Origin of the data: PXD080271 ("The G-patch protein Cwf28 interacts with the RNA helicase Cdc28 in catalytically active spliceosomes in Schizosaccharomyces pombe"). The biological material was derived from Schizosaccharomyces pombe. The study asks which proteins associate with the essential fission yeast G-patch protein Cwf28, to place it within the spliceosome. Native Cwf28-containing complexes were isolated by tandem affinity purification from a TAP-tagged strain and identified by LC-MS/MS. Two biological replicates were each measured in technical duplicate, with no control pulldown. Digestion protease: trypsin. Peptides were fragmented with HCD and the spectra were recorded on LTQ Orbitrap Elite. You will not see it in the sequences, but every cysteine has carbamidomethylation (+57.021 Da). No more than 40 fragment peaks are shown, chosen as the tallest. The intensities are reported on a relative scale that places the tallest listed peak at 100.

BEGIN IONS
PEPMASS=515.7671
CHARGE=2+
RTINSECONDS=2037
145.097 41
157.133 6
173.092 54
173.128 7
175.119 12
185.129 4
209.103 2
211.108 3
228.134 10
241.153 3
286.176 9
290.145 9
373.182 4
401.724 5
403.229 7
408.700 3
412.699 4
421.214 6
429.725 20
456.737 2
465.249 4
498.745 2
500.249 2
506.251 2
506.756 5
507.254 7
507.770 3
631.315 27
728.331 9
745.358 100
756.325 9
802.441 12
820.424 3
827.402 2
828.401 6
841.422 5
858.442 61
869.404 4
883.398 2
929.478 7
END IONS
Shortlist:
1) TAINNNIDR, 0.99
Modified residues: none; Calculated mass: 1029.5203 Da; Precursor mass error: -0.7 ppm; Share of listed intensity explained: 84%; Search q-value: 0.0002; Protein match: Pre-mRNA-splicing factor cwf24 (cwf24, Q9P6R8); Precursor neutral mass: 1029.520 Da
Matched peaks: 745.358 -> y(6)+ | 858.442 -> y(7)+ | 173.092 -> b(2)+ | 145.097 -> a(2)+ | 631.315 -> y(5)+ | 429.725 -> y(7)++ | 175.119 -> y(1)+ | 228.134 -> internal-IN | 286.176 -> b(3)+ | 728.331 -> y(6)-NH3+ | 290.145 -> y(2)+ | 929.478 -> y(8)+ | 507.254 -> precursor-NH3++ | 403.229 -> y(3)+ | 157.133 -> internal-AI-CO | 421.214 -> y(7)-NH3++ | 506.756 -> precursor-H2O++ | 841.422 -> y(7)-NH3+ | 185.129 -> internal-AI | 373.182 -> y(6)++ | 500.249 -> y(4)-NH3+